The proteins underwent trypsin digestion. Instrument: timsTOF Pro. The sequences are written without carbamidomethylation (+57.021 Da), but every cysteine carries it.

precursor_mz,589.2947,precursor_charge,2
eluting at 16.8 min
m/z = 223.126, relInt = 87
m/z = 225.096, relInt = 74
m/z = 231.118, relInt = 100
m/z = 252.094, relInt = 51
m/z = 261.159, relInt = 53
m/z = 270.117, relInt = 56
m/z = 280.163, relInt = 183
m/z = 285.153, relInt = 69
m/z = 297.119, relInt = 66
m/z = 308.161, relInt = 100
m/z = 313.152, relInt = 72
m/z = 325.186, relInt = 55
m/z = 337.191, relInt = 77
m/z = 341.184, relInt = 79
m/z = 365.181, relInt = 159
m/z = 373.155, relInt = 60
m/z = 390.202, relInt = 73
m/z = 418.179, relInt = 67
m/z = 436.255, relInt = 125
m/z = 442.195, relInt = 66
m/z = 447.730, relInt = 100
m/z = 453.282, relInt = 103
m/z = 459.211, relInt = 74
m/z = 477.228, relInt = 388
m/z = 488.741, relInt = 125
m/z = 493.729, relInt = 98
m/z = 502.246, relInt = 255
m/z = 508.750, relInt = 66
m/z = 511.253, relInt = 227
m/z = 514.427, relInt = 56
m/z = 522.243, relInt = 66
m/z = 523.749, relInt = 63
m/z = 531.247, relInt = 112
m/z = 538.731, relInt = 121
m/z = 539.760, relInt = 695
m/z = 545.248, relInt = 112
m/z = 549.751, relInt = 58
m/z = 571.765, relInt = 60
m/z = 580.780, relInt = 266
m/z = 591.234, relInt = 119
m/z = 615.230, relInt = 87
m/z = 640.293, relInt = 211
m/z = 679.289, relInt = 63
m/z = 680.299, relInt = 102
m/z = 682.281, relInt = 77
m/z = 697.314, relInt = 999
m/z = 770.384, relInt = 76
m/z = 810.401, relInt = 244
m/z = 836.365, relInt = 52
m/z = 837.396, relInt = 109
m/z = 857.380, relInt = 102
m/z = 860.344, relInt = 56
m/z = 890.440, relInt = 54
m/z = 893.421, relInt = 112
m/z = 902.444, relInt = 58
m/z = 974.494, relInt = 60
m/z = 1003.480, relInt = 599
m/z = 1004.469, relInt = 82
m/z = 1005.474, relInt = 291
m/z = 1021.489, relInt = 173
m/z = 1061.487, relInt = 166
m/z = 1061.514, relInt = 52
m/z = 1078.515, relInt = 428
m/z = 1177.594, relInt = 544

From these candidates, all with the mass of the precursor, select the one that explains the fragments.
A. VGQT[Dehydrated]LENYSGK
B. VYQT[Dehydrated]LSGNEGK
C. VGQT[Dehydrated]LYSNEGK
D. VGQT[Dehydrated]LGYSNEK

D, namely VGQT[Dehydrated]LGYSNEK. The number of matched b and y ions is 8 for A, 2 for B, 8 for C and 12 for D.

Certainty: 90%
What each peak is:
- b3, 285.153
- internal QT[Dehydrated]L, 325.186
- y3, 390.202
- y4-H2O, 459.211
- y4, 477.228
- y9-H2O 2+, 502.246
- y9 2+, 511.253
- y10-NH3 2+, 531.247
- y10 2+, 539.760
- p-NH3 2+, 580.780
- y5, 640.293
- y6-NH3, 680.299
- y6, 697.314
- b8-H2O, 770.384
- y7, 810.401
- y8, 893.421
- b9, 902.444
- y9-H2O, 1003.480
- y9-NH3, 1004.469
- y9, 1021.489
- y10-NH3, 1061.487
- y10, 1078.515